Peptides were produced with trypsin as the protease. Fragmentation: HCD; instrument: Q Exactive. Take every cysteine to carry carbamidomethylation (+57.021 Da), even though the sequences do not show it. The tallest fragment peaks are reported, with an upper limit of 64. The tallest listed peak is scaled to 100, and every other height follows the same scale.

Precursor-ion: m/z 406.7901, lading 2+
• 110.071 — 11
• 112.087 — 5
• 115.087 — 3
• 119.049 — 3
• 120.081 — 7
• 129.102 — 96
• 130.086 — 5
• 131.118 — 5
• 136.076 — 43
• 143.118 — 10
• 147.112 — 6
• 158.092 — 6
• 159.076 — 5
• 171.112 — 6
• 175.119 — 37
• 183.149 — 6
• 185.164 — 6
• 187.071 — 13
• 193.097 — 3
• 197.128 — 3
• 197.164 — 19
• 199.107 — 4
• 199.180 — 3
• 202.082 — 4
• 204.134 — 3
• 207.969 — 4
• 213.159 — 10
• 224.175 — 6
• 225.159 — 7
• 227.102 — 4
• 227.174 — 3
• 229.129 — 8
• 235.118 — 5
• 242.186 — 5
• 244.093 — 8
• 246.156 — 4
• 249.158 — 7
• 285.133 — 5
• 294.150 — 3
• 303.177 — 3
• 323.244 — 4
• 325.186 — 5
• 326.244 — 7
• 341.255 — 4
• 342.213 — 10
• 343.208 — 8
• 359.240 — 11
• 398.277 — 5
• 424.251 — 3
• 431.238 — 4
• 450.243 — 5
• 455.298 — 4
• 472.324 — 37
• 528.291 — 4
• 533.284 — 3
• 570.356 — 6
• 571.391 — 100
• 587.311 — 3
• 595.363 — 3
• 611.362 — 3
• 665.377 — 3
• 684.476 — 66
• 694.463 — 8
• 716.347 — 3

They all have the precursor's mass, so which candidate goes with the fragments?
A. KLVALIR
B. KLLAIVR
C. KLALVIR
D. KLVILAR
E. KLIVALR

Option D.

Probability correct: 99%
Interpreted peaks:
- y5, 571.391
- y6, 684.476
- y1, 175.119
- y4, 472.324
- y3, 359.240
- int. LV, 213.159
- y3-NH3, 342.213
- y2-NH3, 229.129
- int. LVI, 326.244
- b2-NH3, 225.159
- int. LV-CO, 185.164
- b2-H2O, 224.175
- y1-NH3, 158.092
- b2, 242.186
- immonium R-NH3, 112.087
- prec-NH3++, 398.277
- y2, 246.156
- b3-H2O, 323.244
- b3, 341.255
- y4-NH3, 455.298
- int. IL-CO, 199.180
- int. IL, 227.174